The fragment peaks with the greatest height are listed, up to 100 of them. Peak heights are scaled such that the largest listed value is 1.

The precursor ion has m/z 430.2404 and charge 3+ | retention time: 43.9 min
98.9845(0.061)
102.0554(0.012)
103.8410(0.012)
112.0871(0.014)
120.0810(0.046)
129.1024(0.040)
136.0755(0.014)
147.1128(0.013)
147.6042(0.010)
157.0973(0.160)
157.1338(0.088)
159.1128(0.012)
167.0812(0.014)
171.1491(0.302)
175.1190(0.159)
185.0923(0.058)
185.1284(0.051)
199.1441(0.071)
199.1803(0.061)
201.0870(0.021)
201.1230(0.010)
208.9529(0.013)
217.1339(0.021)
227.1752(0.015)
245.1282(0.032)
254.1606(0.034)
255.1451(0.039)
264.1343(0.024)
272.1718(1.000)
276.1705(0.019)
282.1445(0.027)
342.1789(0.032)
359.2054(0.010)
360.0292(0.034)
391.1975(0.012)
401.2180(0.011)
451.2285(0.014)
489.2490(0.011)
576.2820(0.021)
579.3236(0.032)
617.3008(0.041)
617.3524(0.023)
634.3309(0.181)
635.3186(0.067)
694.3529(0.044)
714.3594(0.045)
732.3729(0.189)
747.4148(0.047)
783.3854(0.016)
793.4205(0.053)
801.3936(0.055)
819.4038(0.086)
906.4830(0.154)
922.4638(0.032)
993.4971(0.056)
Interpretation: VVSPPFFKDPR
ID confidence: 90%
Modified residues: none
Elemental formula: C62H93N15O15
Theoretical neutral mass: 1287.6976 Da
Backbone bonds with an ion: 4 of 10
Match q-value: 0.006
Stretches of unproven order: S3-P4, P5-D9
What each peak is:
175.1190  y1 +R
272.1718  y2 +P
906.4830  y7
199.1441  b2 +VV
254.1606  y2-H2O
255.1451  y2-NH3
171.1491  a2
157.0973  int SP-CO
167.0812  int SP-H2O
185.0923  int SP
217.1339  int PF-CO
245.1282  int PF
264.1343  int SPP-H2O
276.1705  int FK
282.1445  int SPP
342.1789  int PPF
391.1975  int FKD
489.2490  int PPFF
635.3186  int PFFKD
732.3729  int PPFFKD
112.0871  R-NH3 immonium
120.0810  F immonium

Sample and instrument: Taxon: Schistosoma mansoni. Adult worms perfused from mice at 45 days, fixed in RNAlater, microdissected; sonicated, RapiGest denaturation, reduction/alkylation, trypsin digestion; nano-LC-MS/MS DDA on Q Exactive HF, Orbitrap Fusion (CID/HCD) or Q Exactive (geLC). Recorded for this sample: material: esophageal fragment; time: adult, 45 days after mouse infection. The peptides result from digestion with trypsin.